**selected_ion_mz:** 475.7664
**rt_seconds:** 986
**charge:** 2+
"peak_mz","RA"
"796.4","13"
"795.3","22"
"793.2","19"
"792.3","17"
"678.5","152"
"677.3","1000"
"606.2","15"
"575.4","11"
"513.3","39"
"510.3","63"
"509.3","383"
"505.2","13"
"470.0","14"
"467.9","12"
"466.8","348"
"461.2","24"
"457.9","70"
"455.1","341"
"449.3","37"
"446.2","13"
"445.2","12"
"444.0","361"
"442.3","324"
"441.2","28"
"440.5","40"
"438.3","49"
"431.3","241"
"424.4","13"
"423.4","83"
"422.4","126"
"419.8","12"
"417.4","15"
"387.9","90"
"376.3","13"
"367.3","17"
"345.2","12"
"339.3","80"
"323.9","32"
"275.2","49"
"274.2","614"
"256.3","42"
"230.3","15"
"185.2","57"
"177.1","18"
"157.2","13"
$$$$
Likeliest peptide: [TMT6plex]-HAAPAPSA, near certain, 99%
Elemental formula: C39[13C]4H68N11[15N]O12
Share of listed intensity explained: 72%
Bond coverage: 5 of 7
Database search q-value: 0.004
From protein: Dihydropyrimidinase-related protein 1 (Crmp1, P97427)
Measured neutral mass: 949.518 Da
Residues the ladder does not order: H1-A2, P4-A5
Ions assigned: 177.1 y2+ | 256.3 y3-H2O+ | 274.2 y3+ | 339.3 a1+ | 387.9 b6++ | 422.4 b7-H2O++ | 431.3 b7++ | 438.3 b2+ | 442.3 y5+ | 466.8 prec-H2O++ | 509.3 b3+ | 510.3 b3+ iso1 | 513.3 y6+ | 677.3 b5+ | 678.5 b5+ iso1

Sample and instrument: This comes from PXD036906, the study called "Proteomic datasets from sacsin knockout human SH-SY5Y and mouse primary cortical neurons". The biological material was derived from Mus musculus. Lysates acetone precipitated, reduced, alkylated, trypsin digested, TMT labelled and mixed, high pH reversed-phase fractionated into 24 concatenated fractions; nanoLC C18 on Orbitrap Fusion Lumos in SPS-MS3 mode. enzyme=trypsin. The peptide ions were fragmented by CID. The fragment scans are low resolution (about ±0.5 m/z).